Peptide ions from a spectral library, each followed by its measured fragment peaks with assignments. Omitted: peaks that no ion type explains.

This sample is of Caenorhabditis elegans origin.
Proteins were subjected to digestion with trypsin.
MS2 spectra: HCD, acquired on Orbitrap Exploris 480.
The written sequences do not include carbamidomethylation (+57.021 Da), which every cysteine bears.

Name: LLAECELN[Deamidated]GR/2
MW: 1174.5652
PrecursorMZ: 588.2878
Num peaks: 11
175.118 14 y1
199.179 88 a2
227.173 41 b2
232.139 60 y2
298.212 14 b3
347.167 31 y3
460.252 15 y4
749.322 32 y6
878.361 28 y7
949.396 100 y8
1062.503 23 y9
Certainty: very high, 99%